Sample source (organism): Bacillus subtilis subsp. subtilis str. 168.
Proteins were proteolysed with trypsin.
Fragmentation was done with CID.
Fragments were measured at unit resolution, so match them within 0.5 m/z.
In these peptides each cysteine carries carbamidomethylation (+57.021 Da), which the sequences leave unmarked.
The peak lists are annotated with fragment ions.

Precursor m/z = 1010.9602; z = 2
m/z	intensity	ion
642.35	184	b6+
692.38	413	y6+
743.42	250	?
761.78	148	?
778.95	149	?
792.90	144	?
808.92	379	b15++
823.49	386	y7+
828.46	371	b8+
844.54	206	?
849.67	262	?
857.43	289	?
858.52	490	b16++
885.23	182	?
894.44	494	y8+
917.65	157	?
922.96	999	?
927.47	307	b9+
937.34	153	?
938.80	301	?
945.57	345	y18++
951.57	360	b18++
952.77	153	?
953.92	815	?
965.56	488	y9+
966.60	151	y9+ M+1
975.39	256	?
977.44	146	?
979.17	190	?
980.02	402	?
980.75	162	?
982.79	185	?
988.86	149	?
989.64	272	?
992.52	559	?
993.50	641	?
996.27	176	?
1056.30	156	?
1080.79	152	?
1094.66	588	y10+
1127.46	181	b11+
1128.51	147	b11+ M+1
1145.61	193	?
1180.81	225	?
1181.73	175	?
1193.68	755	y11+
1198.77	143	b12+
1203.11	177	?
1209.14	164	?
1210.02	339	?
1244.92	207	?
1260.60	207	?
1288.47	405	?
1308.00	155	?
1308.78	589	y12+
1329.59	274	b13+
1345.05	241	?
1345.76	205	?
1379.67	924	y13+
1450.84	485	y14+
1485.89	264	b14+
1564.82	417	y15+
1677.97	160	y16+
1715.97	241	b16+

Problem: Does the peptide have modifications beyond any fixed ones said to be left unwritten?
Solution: No, nothing to report.

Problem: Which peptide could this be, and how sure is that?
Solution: MPDLNAADVEAAMRMVEGT
Assignment confidence: firm, 99%